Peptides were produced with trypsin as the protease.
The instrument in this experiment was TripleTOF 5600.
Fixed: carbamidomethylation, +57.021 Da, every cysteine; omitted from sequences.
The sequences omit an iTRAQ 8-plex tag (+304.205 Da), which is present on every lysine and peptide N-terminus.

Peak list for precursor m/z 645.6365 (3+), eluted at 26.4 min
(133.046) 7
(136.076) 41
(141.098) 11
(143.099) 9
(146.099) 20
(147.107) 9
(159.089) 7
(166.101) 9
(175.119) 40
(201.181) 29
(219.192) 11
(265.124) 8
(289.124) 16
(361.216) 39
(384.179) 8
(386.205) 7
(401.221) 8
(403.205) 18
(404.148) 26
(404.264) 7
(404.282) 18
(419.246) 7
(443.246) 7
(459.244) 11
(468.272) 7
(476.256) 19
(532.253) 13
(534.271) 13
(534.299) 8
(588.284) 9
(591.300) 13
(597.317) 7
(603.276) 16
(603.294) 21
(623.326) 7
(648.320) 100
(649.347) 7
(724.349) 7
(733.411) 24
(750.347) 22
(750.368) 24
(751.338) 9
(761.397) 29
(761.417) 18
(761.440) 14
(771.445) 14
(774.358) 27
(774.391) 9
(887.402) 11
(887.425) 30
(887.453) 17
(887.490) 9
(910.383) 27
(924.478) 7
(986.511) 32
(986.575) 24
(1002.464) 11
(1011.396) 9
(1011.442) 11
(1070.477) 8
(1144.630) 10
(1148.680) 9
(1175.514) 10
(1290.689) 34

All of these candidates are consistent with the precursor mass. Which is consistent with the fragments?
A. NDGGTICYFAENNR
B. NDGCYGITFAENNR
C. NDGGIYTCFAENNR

The answer is C, NDGGIYTCFAENNR. The number of matched b and y ions is 7 for A, 7 for B and 11 for C.

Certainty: confident
Fragment annotation:
m/z 175.119: y1
m/z 403.205: y3
m/z 532.253: y4
m/z 603.276: y5
m/z 750.347: y6
m/z 910.383: y7
m/z 1011.442: y8
m/z 591.300: b3
m/z 648.320: b4
m/z 761.417: b5
m/z 924.478: b6
m/z 733.411: a5
m/z 136.076: imm. Y